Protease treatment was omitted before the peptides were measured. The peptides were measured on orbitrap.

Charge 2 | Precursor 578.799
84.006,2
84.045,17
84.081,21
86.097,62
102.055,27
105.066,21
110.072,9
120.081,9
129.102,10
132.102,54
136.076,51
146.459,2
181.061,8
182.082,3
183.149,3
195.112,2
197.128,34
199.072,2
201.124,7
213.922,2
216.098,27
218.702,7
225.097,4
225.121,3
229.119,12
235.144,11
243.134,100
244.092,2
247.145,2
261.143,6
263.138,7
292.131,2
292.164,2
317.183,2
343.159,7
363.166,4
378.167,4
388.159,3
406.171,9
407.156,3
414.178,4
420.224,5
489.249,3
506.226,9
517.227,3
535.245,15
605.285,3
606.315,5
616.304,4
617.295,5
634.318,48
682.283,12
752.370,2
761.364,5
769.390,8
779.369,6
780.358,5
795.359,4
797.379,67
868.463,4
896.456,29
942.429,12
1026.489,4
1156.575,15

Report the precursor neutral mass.
The value is 1155.583 Da, the product of (m/z − 1.00728) and 2.

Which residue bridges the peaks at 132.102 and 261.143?
The gap comes to 129.041. The residue that fits is glutamate (E), residue mass 129.043.

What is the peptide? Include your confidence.
KYQDVYVEL
Match probability: 99%
Next best: none

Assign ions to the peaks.
84.05 is immonium E-H2O, 84.08 is immonium K-NH3, 86.10 is immonium L/I, 102.06 is immonium E, 132.10 is y1+, 136.08 is immonium Y, 201.12 is VE-CO internal, 229.12 is VE internal, 235.14 is VY-CO internal, 243.13 is y2-H2O+, 244.09 is QD internal, 261.14 is y2+, 263.14 is VY internal, 292.13 is YQ internal, 292.16 is b2+, 343.16 is QDV internal, 378.17 is DVY internal, 407.16 is YQD internal, 420.22 is b3+, 506.23 is YQDV internal, 535.25 is b4+, 616.30 is b5-H2O+, 617.30 is b5-NH3+, 634.32 is b5+, 769.39 is a6+, 779.37 is b6-H2O+, 780.36 is b6-NH3+, 797.38 is b6+, 896.46 is b7+
Further peaks fit a co-eluting peptide: SQFIFEHSY/2 at m/z 579.27, with 182.08 is y1+, 216.10 is b2+, 363.17 is b3+, 406.17 is y3+, 682.28 is y5+, 795.36 is y6+, 942.43 is y7+